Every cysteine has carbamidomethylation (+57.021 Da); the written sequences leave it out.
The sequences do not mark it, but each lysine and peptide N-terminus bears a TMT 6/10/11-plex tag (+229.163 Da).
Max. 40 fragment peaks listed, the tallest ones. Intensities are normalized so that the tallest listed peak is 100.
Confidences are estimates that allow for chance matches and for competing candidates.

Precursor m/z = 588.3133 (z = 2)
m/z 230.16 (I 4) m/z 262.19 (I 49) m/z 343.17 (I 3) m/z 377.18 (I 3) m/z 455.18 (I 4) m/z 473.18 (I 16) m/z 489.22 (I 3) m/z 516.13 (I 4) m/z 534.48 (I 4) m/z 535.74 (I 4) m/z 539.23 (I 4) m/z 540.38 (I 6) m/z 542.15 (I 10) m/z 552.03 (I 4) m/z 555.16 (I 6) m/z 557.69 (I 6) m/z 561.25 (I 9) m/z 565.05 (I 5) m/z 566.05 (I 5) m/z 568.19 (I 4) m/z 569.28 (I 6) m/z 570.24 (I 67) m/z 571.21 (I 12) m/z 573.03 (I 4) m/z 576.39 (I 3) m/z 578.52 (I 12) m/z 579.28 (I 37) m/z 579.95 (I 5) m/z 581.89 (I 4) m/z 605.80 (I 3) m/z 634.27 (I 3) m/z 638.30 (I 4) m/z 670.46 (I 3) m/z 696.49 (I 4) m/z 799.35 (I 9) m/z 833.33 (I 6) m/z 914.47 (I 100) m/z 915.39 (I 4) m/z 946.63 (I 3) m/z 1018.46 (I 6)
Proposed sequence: IAQAGEDSR
Match probability: 99%
Mods: only the fixed ones
Formula: C45[13C]4H83N14[15N]O18
Theoretical neutral mass: 1174.6145 Da
Error: -2.1 ppm
Protein match: Retinoic acid receptor responder protein 2 (Rarres2, Q5BK77)
Protein's organism: Rattus norvegicus
Precursor neutral mass: 1174.612 Da
Assignments: 262.19 [y2] | 377.18 [y3] | 634.27 [y6] | 833.33 [y8] | 343.17 [b1] | 542.15 [b3] | 670.46 [b5] | 799.35 [b6] | 914.47 [b7] | 489.22 [y4-NH3] | 579.28 [precursor-H2O²⁺] | 915.39 [b7+i]

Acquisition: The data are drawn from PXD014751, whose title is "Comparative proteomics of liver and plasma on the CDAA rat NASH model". Biological source: Rattus norvegicus. Conditions of this sample: strain: Han Wistar (RjHan:WI); time: 12 weeks on diet; diet: CDAA and CSAA animals mixed in one TMT plex. Digested with trypsin. MS2 spectra: CID, acquired on Orbitrap Fusion Lumos. Fragment masses are of low resolution, good to about 0.5 m/z.